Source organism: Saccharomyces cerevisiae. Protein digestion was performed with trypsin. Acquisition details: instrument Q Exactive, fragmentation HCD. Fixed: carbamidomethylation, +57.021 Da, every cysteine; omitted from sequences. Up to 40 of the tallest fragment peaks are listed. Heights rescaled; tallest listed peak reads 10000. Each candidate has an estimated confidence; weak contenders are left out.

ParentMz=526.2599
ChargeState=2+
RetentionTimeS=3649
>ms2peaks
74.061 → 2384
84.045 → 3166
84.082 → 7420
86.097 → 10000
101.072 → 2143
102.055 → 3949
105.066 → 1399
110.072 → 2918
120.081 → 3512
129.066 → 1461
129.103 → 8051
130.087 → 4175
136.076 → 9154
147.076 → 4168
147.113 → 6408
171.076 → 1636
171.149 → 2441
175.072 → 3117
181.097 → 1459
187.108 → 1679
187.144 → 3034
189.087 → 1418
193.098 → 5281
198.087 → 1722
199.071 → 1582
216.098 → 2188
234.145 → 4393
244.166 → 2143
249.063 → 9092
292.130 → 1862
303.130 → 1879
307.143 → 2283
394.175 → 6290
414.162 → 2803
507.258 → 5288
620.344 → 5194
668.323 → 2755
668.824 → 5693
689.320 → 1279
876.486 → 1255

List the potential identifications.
{"ESSQLLSCK": "very high, 99%"}

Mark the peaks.
  84.05 Imm-E-H2O
  84.08 Imm-K-NH3
  86.10 Imm-L/I
  101.07 Imm-Q
  102.06 a1+
  129.10 y1-H2O+
  130.09 y1-NH3+
  147.11 y1+
  189.09 a2+
  199.07 b2-H2O+
  303.13 int SSQ
  307.14 y2+
  394.18 y3+
  414.16 b4-H2O+
  507.26 y4+
  620.34 y5+

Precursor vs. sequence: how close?
Theoretical m/z = 526.2581, thus error = +3.5 ppm.